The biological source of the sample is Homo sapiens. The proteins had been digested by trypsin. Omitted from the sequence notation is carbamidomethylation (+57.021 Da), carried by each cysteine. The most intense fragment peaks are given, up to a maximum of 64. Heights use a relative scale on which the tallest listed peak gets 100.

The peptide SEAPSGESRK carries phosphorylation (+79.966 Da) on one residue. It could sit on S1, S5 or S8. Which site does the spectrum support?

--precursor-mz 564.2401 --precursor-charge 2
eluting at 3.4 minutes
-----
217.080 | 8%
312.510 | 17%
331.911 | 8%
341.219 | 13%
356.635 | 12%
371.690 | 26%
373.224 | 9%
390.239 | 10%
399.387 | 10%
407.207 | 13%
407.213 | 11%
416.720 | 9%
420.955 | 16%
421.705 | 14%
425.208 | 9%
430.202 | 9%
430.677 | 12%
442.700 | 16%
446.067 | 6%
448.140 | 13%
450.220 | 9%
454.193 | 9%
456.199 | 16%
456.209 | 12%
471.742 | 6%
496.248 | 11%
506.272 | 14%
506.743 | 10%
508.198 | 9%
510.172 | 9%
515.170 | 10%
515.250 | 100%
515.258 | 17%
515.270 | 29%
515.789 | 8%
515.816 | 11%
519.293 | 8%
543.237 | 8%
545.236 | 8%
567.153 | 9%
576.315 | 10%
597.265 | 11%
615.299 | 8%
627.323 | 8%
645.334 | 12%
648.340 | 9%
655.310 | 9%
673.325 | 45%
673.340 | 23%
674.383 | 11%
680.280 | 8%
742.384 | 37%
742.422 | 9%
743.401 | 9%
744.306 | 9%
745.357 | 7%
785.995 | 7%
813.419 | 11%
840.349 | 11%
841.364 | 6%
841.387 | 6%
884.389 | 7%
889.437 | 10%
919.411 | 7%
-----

The fragment evidence, y3 at 390.239, y4 at 519.293 and y5 at 576.315, agrees with S5 but not with S8. b2 at 217.080, y8²⁺ at 456.199 and y7 at 840.349 will fit S5 but will not fit S1. Assigned site S5: SEAPS(ph)GESRK.

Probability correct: 0.95
Assigned peaks: 217.08 is b2 | 371.69 is y7-H3PO4²⁺ | 373.22 is y3-NH3 | 390.24 is y3 | 407.21 is y8-H3PO4²⁺ | 430.20 is int(GESR) | 454.19 is b5-H3PO4 | 456.20 is y8²⁺ | 471.74 is y9-H3PO4²⁺ | 515.25 is parent-H3PO4²⁺ | 519.29 is y4 | 576.32 is y5 | 645.33 is y6-H3PO4 | 742.38 is y7-H3PO4 | 813.42 is y8-H3PO4 | 840.35 is y7